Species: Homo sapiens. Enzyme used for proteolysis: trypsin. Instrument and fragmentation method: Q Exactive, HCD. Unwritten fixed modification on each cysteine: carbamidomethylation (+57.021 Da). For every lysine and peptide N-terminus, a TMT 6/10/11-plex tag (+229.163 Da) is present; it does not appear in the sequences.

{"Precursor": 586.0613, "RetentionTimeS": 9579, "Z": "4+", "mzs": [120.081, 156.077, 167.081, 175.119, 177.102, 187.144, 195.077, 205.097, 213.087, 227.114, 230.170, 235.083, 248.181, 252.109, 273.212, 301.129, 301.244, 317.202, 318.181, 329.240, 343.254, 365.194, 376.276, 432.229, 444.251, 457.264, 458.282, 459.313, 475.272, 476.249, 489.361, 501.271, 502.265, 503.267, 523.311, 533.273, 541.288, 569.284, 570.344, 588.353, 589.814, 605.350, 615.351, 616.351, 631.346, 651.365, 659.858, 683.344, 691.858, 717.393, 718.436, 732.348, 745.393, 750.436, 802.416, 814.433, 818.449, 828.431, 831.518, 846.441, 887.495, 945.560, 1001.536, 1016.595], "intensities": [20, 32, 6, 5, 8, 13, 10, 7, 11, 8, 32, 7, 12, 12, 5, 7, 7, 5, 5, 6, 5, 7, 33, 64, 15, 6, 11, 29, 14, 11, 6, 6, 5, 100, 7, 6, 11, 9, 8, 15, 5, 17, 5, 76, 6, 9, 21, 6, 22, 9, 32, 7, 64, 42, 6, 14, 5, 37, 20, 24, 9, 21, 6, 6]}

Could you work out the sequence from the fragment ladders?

Precursor neutral mass is 2340.216 Da (m/z 586.0613, charge state 4+).

y series, C-terminal end first, starting from the mass of water plus a proton (19.018):
y1 376.276: +357.258 = K(+229.16)
y2 523.311: +147.035 = M(+15.99)
y3 651.365: +128.054 = Q
y4 814.433: +163.068 = Y
Gap from the last y ion to MH+: 1526.79 = an unread stretch

b ladder (N-terminus first), start = proton (1.007):
b1 317.202: +316.195 = S with the terminal +229.16
b2 432.229: +115.027 = D
b3 503.267: +71.038 = A
b4 616.351: +113.084 = L/I
b5 745.393: +129.042 = E
b6 846.441: +101.048 = T

Across the two ladders, b 846.441 to the complement of y 814.433: 681.36 = an unread stretch

So far the sequence reads SDALET<gap 681.36>YQM[Oxidation]K, with masses in place of the unread parts. L stands for leucine or isoleucine, which have the same mass.

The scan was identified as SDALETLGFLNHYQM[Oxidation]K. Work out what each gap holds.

681.36 = LGFLNH (calculated 681.360)
Its calculated mass is 2340.219 Da, and the precursor gives 2340.216.

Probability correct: 99%
Identified fragments: 120.081 F immonium | 177.102 int(GF-CO) | 205.097 int(GF) | 230.170 tag ion | 252.109 int(NH) | 301.129 int(HY) | 317.202 b1 | 318.181 int(LGF) | 365.194 int(LNH) | 376.276 y1 | 432.229 b2 | 444.251 y5-CH4SO^2+ | 457.264 int(LETL) | 459.313 y2-CH4SO | 475.272 a3 | 476.249 y5^2+ | 501.271 y6-CH4SO^2+ | 503.267 b3 | 523.311 y2 | 533.273 y6^2+ | 588.353 a4 | 589.814 y7^2+ | 616.351 b4 | 651.365 y3 | 659.858 y9-CH4SO^2+ | 683.344 y9-NH3^2+ | 691.858 y9^2+ | 717.393 a5 | 745.393 b5 | 750.436 y4-CH4SO | 814.433 y4 | 818.449 a6 | 828.431 b6-H2O | 846.441 b6 | 887.495 y5-CH4SO | 1001.536 y6-CH4SO